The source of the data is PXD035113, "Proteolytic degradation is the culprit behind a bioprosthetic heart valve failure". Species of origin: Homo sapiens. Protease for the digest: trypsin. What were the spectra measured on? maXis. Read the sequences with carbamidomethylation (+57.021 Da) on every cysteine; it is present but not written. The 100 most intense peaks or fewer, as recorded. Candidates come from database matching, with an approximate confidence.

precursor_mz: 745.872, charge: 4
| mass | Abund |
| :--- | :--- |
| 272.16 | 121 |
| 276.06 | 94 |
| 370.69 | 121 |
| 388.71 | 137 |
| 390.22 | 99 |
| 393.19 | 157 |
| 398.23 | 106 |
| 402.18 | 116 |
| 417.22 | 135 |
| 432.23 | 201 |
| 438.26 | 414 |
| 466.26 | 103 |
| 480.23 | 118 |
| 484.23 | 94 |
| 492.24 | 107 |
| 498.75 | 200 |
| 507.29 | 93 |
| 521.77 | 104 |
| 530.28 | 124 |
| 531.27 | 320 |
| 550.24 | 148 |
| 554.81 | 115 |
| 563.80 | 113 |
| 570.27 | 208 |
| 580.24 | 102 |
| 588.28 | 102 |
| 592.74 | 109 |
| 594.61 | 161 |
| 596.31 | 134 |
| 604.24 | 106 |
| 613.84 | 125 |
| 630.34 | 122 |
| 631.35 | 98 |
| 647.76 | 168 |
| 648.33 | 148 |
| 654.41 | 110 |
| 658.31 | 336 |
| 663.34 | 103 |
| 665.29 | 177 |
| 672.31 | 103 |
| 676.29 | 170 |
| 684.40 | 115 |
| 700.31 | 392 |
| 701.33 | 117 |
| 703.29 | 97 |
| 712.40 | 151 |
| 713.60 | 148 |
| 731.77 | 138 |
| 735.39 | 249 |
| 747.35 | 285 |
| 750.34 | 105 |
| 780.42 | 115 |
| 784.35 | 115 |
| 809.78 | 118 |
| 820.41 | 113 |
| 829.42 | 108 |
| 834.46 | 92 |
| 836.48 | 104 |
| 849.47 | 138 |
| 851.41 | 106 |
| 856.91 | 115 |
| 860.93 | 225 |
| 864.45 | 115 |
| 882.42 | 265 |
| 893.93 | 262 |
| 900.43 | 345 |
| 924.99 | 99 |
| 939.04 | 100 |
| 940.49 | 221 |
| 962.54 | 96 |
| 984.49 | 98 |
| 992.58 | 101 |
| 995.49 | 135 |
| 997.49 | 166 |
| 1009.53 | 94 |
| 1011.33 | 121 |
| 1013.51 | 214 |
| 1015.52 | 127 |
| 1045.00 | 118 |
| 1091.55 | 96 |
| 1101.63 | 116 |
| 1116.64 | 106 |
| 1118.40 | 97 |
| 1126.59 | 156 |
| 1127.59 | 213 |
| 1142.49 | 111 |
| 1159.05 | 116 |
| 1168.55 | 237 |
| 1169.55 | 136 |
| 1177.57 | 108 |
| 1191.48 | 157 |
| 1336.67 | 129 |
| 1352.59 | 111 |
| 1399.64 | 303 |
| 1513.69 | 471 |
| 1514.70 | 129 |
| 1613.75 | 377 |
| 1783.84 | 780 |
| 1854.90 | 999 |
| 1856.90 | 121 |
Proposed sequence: VGFQSFFSLIAGLTIACNDYFVVHM(+15.99)K - 90%
Modifications: oxidation on M25
Formula: C139H206N32O37S2
Monoisotopic mass: 2979.4663 Da
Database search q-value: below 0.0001
Taxon: Homo sapiens
Observed mass: 2979.459 Da
Identified fragments:
1854.90,y16
1783.84,y15
700.31,y11++
1613.75,y13
900.43,b8
1399.64,y11
882.42,b8-H2O
1168.55,y9
1013.51,b9
1127.59,b10 isotope
432.23,b4
1126.59,b10
648.33,b6-H2O
388.71,y6++
1169.55,y9 isotope
995.49,b9-H2O
530.28,y4
272.16,internal GLT
984.49,y17++